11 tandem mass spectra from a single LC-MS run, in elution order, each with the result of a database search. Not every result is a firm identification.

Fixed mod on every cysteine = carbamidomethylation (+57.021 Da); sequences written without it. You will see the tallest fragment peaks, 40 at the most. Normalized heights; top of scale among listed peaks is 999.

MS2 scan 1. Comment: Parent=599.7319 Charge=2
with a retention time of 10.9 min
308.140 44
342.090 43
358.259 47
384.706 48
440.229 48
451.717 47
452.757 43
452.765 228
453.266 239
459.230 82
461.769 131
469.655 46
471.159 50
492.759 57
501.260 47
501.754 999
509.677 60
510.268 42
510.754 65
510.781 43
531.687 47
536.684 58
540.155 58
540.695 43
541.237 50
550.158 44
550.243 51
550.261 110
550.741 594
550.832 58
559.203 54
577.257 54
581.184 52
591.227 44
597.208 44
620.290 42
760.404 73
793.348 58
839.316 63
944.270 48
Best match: S(ph)HTPS(ph)PTSPK 25%; else S(ph)HTPSPTS(ph)PK 15%; else SHT(ph)PSPTS(ph)PK 5%; else SHT(ph)PS(ph)PTSPK 5%
Fragment matches for the first candidate: b3-98 308.140, p-98(2+) 550.741, p-17(2+) 591.227, y7 793.348

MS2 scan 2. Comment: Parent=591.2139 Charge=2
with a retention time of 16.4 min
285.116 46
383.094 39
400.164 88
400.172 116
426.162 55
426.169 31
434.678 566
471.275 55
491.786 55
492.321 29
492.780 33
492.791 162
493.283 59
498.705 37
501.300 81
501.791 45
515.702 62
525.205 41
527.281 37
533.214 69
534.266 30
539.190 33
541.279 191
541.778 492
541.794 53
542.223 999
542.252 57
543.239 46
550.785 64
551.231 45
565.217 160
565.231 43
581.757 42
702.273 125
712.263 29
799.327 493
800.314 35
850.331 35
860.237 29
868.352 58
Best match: SQS(ph)PHY(ph)FR 99%
Precursor error: +2.4 ppm | Protein: G patch domain-containing protein 8 (GPATCH8, Q9UKJ3)
Fragment matches: b3-98 285.116, b3 383.094, y5(2+) 400.172, y6-98(2+) 434.678, y7-98(2+) 498.705, y7-17(2+) 539.190, p-98(2+) 542.223, y3 565.217, y4 702.273, y5 799.327, b6 860.237, y6-98 868.352

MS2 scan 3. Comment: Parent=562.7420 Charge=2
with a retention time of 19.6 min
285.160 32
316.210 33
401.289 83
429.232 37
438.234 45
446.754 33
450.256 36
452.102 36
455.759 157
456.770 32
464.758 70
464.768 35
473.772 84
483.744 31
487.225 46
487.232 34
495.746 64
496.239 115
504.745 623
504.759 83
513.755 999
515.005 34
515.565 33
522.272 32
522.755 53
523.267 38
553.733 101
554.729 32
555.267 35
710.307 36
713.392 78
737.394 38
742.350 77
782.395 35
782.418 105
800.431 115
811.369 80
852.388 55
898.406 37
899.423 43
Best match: KSS(ph)SSS(ph)LLR 35%; else KSS(ph)S(ph)SSLLR 20%; else KSS(ph)SS(ph)SLLR 15%; else KS(ph)SSSS(ph)LLR 10%
Protein: Transmembrane protein 237 (TMEM237, Q96Q45)
Fragment matches for the first candidate: b3-98 285.160, y3 401.289, p-98(2+) 513.755, p-18(2+) 553.733, y6 742.350, y7-98 811.369, b8-98 852.388, y8-98 898.406

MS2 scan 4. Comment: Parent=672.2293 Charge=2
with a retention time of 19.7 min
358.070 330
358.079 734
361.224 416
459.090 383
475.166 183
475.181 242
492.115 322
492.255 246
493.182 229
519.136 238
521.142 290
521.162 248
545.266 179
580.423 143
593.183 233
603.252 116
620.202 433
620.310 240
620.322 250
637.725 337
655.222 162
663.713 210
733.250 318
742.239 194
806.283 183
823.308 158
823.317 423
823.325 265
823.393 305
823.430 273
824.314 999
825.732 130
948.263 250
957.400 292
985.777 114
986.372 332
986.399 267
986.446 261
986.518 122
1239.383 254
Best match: NY(ph)YGYQGY(ph)R 70%; else NY(ph)YGY(ph)QGYR 20%
Protein: Heterogeneous nuclear ribonucleoprotein U-like protein 2 (HNRNPUL2, Q1KMD3)
Fragment matches for the first candidate: b2 358.079, y3 475.166, b3 521.142, p-17(2+) 663.713, y6-17 806.283, y6 823.317, y7 986.372

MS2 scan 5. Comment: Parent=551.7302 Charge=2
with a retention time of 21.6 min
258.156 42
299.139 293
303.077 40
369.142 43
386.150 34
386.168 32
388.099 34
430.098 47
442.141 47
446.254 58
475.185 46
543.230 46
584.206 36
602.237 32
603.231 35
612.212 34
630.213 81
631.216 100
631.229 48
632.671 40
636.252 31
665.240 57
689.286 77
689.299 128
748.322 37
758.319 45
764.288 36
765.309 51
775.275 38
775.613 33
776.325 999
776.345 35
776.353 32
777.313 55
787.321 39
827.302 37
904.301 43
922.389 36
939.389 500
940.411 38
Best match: YYSY(ph)GLEK 99%
Precursor error: +3.5 ppm | Protein: La-related protein 1 (LARP1, Q6PKG0)
Fragment matches: a2 299.139, a3 386.168, y5 689.286, y6-18 758.319, y6 776.325, b6 827.302, y7 939.389

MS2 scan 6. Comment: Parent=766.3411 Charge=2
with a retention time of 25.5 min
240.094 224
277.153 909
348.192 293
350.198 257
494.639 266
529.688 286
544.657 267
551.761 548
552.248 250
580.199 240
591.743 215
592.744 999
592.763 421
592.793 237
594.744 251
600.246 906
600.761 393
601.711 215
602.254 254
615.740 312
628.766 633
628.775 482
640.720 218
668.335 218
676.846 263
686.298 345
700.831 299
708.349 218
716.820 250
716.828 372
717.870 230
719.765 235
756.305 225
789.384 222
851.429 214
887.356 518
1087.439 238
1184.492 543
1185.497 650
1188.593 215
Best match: IYAPEAPY(ph)TSPDK 45%; else IYAPEAPYTS(ph)PDK 40%
Protein: Sister chromatid cohesion protein PDS5 homolog B (PDS5B, Q9NTI5)
Fragment matches for the first candidate: b2 277.153, b3 348.192, y10(2+) 592.744, y7 887.356, y9 1087.439, y10 1184.492, y10 M+1 1185.497

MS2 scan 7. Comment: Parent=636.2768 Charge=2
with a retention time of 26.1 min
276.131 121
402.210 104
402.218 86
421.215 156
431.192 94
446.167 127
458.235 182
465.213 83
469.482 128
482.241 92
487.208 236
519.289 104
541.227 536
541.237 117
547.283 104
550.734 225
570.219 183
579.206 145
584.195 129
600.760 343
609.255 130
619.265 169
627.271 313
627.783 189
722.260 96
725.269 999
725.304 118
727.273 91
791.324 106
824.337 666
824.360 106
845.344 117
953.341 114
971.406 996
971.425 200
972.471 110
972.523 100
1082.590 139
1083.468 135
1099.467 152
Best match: ATQFVY(ph)SYGR 95%
Precursor error: +0.5 ppm | Protein: Transcriptional repressor NF-X1 (NFX1, Q12986)
Fragment matches: b4-17 431.192, y4-17 465.213, y4 482.241, y8-18(2+) 541.227, y9(2+) 600.760, p-18(2+) 627.271, y5 725.269, y6 824.337, y7 971.406, y8 1099.467

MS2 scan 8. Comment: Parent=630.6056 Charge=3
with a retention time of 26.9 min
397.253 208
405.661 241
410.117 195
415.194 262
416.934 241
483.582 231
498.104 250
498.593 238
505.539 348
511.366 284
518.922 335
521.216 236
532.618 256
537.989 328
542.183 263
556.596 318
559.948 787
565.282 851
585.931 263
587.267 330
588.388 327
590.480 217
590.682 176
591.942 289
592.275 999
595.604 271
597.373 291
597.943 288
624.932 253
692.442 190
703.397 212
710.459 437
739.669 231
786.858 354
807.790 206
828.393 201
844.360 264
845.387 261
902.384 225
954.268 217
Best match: SDDSKSS(ph)S(ph)PELVTHLK 30%; else SDDSKS(ph)SS(ph)PELVTHLK 25%; else SDDS(ph)KSSS(ph)PELVTHLK 10%; else SDDSKS(ph)S(ph)SPELVTHLK 5%
Fragment matches for the first candidate: y3 397.253, b10(2+) 590.682, y5 597.373, p-98(3+) 597.943, p-17(3+) 624.932, y6-18 692.442, y6 710.459, y13(2+) 786.858, y14(2+) 844.360, b8 954.268

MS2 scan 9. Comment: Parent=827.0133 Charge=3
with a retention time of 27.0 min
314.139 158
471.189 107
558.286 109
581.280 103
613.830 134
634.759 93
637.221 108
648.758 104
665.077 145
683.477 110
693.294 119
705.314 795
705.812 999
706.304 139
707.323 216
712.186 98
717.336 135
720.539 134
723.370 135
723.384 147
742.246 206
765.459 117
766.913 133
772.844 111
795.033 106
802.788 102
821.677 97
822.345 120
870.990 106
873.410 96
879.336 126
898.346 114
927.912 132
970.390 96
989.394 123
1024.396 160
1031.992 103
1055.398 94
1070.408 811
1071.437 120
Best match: SRS(ph)ESDLSQPESDEEGYALSGR 20%; else S(ph)RSESDLSQPESDEEGYALSGR 20%; else SRSES(ph)DLSQPESDEEGYALSGR 15%
Fragment matches for the first candidate: b11(2+) 648.758, y13(2+) 705.314, y13(2+) M+1 705.812, y7 723.384, b6 742.246, b16-18(2+) 898.346, b18(2+) 1024.396, b9 1070.408

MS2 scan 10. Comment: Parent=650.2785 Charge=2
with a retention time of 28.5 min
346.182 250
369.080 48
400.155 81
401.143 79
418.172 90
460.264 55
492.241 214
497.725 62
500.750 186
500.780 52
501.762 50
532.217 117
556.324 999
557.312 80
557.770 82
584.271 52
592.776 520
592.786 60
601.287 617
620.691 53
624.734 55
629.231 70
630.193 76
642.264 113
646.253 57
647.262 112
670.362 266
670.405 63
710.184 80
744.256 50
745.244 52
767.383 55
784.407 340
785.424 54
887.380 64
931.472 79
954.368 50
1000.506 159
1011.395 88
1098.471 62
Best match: SNS(ph)FNNPLGNR 99%
Precursor error: +1.5 ppm | Protein: Serine/threonine-protein kinase LATS1 (LATS1, O95835)
Fragment matches: y3 346.182, b3 369.080, b4-98 418.172, y9-98(2+) 500.750, b5-98 532.217, y5 556.324, y10-98(2+) 557.770, p-98(2+) 601.287, b5 630.193, b6-98 646.253, y6 670.362, y7-17 767.383, y7 784.407, y8 931.472, b8 954.368, y9-98 1000.506, b9 1011.395, y9 1098.471

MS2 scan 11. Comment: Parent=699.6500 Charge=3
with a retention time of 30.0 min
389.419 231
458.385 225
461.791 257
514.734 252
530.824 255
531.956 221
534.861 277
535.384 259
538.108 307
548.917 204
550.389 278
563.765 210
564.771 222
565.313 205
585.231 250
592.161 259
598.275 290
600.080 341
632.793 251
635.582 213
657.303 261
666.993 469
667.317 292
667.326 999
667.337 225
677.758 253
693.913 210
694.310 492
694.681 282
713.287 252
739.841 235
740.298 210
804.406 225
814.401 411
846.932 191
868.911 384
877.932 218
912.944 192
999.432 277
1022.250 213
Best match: VY(ph)ELQASRVS(ph)SDVIDQK 60%; else VY(ph)ELQAS(ph)RVSSDVIDQK 15%; else VYELQAS(ph)RVS(ph)SDVIDQK 10%
Protein: Eukaryotic translation initiation factor 3 subunit L (EIF3L, Q9Y262)
Fragment matches for the first candidate: b9(2+) 563.765, b4 585.231, b10-98(2+) 598.275, y11(2+) 657.303, p-98(3+) 666.993, p-98(3+) M+1 667.326, b5 713.287, y7 804.406, y15-18(2+) 868.911, y16(2+) 999.432

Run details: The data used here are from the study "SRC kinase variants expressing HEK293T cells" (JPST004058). The sample derives from Homo sapiens. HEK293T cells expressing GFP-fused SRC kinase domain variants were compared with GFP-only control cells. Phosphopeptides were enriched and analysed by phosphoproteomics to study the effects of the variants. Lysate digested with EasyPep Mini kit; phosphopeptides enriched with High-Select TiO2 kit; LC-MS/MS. Experimental condition: strain: HEK293T; material: cell lysate; extract: TiO2 phosphopeptide enrichment. Cleaved with trypsin.